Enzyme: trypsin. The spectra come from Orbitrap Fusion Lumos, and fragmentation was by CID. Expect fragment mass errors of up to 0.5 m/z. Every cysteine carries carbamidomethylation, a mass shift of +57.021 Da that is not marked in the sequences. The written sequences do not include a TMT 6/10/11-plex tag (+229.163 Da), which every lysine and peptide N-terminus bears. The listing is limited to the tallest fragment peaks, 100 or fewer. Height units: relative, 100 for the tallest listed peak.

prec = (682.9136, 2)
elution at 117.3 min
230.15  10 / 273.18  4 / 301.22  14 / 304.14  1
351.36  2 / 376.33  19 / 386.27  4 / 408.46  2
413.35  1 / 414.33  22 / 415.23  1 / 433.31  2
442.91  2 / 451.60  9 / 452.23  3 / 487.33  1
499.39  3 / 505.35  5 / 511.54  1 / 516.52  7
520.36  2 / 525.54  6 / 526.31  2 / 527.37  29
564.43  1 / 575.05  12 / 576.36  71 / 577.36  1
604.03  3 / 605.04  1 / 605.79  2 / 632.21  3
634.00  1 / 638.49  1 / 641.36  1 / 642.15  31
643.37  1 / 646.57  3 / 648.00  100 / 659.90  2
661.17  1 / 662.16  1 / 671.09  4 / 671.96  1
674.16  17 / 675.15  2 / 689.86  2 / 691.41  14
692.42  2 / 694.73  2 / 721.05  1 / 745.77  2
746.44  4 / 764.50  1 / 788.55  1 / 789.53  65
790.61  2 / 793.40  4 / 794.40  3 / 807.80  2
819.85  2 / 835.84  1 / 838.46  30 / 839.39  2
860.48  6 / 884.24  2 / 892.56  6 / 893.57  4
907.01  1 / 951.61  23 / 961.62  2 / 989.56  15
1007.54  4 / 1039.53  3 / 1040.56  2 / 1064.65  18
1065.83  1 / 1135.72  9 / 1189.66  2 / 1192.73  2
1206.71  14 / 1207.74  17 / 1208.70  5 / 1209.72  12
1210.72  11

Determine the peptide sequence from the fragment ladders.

From precursor m/z 682.9136 and charge 2+, the neutral mass comes to 1363.813 Da.

The y series is read from the C-terminus and starts from water plus a proton (19.018):
y1 376.33: +357.31 = K(+229.16)
y2 505.35: +129.02 = E
y3 576.36: +71.01 = A
y4 691.41: +115.05 = D
y5 838.46: +147.05 = F
y6 951.61: +113.15 = L/I
y7 1064.65: +113.04 = L/I
MH+ - last y ion: 300.17 = A with the terminal +229.16

From a start of one proton (1.007), the b ions read from the N-terminal end:
b1 301.22: +300.21 = A with the terminal +229.16
b2 414.33: +113.11 = L/I
b3 527.37: +113.04 = L/I
b5 789.53: +262.16 = a gap, perhaps D + F, or D + M(+15.99), or M + M, or V + Y
b6 860.48: +70.95 = A
b7 989.56: +129.08 = E
What is left from the last b ion to MH+ less water: 357.25 = K(+229.16)

So the match is ALLFDAEK, and its mass works out to 1363.812 Da. Telling L from I takes more than these masses.

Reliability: firm, 99%
Identified fragments: 273.18 is a1 | 301.22 is b1 | 376.33 is y1 | 386.27 is a2 | 414.33 is b2 | 415.23 is b2 isotope | 499.39 is a3 | 505.35 is y2 | 527.37 is b3 | 576.36 is y3 | 577.36 is y3 isotope | 674.16 is p-H2O^2 | 691.41 is y4 | 692.42 is y4 isotope | 789.53 is b5 | 790.61 is b5 isotope | 838.46 is y5 | 839.39 is y5 isotope | 860.48 is b6 | 951.61 is y6 | 961.62 is a7 | 989.56 is b7 | 1064.65 is y7 | 1065.83 is y7 isotope